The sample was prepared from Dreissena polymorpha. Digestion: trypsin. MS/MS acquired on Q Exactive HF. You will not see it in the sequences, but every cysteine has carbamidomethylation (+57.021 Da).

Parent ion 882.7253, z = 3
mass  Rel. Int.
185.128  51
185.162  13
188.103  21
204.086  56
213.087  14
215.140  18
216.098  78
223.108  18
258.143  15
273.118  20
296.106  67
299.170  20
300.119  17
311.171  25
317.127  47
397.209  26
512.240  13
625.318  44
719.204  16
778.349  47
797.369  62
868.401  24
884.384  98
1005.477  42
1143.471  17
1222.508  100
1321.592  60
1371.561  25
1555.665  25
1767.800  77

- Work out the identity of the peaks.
  y3 +SYK: 397.209
y4 +D: 512.240
y5 +L: 625.318
y7 +GD: 797.369
y8 +A: 868.401
y9 +H: 1005.477
y11 +GC: 1222.508
y12 +V: 1321.592
y14 +SF: 1555.665
y14²⁺: 778.349
y16²⁺ +PD: 884.384
b2 +AI: 185.128
b3 +N: 299.170
int(NT-CO): 188.103
int(PD): 213.087
int(NT): 216.098
int(TGV): 258.143
int(NTG): 273.118
int(PDS): 300.119
int(GVC): 317.127

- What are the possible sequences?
  AINTGVCYPDSFVGCHAGDLDSYK (confidence 0.99)